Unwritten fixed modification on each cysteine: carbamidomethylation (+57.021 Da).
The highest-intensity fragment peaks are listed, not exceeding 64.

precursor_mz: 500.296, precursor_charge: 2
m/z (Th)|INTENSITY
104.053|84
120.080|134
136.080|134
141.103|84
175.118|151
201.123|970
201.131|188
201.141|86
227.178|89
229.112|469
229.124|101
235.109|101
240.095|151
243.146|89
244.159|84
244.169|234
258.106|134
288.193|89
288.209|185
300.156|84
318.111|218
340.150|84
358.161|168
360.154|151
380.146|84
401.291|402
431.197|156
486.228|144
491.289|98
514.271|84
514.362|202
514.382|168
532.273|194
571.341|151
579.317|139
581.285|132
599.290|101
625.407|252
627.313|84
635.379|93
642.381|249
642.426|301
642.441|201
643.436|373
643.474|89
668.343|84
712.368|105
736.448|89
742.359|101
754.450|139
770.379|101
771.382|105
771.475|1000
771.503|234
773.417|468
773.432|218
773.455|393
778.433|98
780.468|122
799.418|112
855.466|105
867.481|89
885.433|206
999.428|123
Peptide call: DLEQIILR
Confidence in the match: 95%
Modifications: none | Chemical formula: C44H78N12O14 | Theoretical neutral mass: 998.5760 Da | Share of listed intensity explained: 34% | Cleavages seen: 5 of 7 | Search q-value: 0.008 | Source protein: Tryptophan--tRNA ligase, cytoplasmic (WARS1_1, A0A922LI32) | Protein positions: 79-86 | Taxon: Schistosoma haematobium
What each peak is:
m/z 771.48: y6
m/z 201.12: a2
m/z 401.29: y3
m/z 642.43: y5
m/z 625.41: y5-NH3
m/z 514.36: y4
m/z 358.16: b3
m/z 175.12: y1
m/z 486.23: b4
m/z 754.45: y6-NH3
m/z 581.29: b5-H2O
m/z 491.29: precursor-H2O^2
m/z 340.15: b3-H2O

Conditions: The sample was sourced from Schistosoma haematobium. First in-depth proteomic characterisation of Schistosoma haematobium extracts that interact with the host: adult excretory/secretory products, adult tegument, egg excretory/secretory products and soluble egg antigens. Adult ES, tegument and egg ES were fractionated by OFFGEL electrophoresis into 24 fractions per replicate, while soluble egg antigen samples were digested in solution; numbers of replicates differ between extracts. Recorded for this sample: strain: Egyptian strain. Proteins were cut into peptides with trypsin. Note that the instrument was TripleTOF 5600.